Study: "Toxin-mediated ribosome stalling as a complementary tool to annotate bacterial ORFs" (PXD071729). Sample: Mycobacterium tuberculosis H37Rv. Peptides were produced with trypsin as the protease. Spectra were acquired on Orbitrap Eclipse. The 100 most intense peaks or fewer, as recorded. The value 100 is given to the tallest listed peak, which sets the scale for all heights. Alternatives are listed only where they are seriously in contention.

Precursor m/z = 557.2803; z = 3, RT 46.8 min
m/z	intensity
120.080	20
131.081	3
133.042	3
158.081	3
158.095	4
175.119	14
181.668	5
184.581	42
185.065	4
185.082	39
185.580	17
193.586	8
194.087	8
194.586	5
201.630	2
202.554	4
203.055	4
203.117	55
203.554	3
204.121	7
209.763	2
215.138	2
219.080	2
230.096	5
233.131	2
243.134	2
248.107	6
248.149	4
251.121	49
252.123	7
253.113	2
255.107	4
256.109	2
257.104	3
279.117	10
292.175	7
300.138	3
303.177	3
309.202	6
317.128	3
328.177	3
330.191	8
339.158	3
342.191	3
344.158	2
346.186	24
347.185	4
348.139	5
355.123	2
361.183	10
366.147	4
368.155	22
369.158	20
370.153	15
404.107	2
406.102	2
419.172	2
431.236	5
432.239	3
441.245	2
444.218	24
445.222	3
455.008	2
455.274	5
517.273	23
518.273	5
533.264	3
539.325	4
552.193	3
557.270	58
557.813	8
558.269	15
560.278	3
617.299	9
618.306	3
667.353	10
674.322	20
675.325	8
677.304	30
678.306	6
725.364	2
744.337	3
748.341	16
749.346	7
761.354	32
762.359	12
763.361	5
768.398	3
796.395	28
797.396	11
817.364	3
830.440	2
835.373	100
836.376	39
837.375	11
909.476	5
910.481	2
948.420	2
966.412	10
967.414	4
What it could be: {"ANRLPDELSGGEQQR": "99%"}
Error: +0.7 ppm
Intensity explained: 18%
Backbone bonds with an ion: 11 of 14
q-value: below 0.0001
From protein: Cell division ATP-binding protein FtsE (ftsE, O05779)
Protein positions: 133-147
Precursor neutral mass: 1668.819 Da
Residues the ladder does not order: A1-R3, P5-D6
Labelled peaks: y(1) at 175.119, y(2) at 303.177, y(3) at 431.236, y(4) at 560.278, y(5) at 617.299, y(6) at 674.322, y(7) at 761.354, b(3) at 342.191, b(4) at 455.274, b(6) at 667.353, b(7) at 796.395, b(8) at 909.476, a(2) at 158.095, a(7) at 768.398, y(3) M+1 at 432.239, y(5) M+1 at 618.306, y(6) M+1 at 675.325, y(7) M+1 at 762.359, y(7) M+2 at 763.361, b(7) M+1 at 797.396, b(8) M+1 at 910.481
Likely also present: FMSAC(cam)GVADR (2+, m/z 557.24): b(2) at 279.117, y(3) at 361.183, b(3) at 366.147, y(5) at 517.273, y(6) at 677.304, y(7) at 748.341, y(8) at 835.373, y(9) at 966.412